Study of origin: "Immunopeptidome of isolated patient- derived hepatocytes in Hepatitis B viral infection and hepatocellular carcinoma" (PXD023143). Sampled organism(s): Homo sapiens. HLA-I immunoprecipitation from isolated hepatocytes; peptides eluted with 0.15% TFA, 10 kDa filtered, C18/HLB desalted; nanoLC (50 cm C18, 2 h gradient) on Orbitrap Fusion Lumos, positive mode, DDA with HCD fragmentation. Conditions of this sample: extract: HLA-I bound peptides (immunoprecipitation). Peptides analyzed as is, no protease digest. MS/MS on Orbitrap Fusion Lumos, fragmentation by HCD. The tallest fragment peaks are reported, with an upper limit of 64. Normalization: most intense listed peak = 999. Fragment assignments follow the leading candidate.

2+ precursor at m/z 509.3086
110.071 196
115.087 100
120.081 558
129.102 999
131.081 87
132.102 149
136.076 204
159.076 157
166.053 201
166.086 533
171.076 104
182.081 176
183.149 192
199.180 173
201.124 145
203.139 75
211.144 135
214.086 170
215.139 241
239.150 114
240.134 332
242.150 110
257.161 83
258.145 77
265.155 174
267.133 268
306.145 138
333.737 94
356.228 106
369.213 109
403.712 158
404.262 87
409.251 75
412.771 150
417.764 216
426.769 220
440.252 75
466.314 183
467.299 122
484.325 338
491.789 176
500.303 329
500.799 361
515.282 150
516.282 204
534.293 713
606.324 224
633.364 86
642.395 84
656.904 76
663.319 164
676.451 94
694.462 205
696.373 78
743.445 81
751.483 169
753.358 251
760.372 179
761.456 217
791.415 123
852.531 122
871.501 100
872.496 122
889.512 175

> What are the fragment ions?
120.08  immonium F
131.08  int(GT-CO)
159.08  int(GT)
166.09  y1
183.15  int(PL-CO)
211.14  int(PL)
239.15  b2-H2O
240.13  b2-NH3
257.16  b2
267.13  y2
306.15  y3-H2O
356.23  int(QKV)
369.21  int(PLGT)
417.76  b8-H2O(2+)
426.77  b8(2+)
466.31  b4-H2O
467.30  b4-NH3
484.33  b4
500.30  parent-H2O(2+)
500.80  parent-NH3(2+)
516.28  y5-H2O
534.29  y5
633.36  y6
676.45  b6-H2O
694.46  b6
743.45  y7-H2O
751.48  b7
761.46  y7
852.53  b8
871.50  y8-H2O
872.50  y8-NH3
889.51  y8

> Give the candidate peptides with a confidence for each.
  KQKVPLGTF (99%)
Probable co-eluting peptide: KEPPPGM(ox)FV, 2+, precursor 509.26. Ions: b2 258.15, y2 265.16, b6 606.32, y6 663.32, b7 753.36, y7 760.37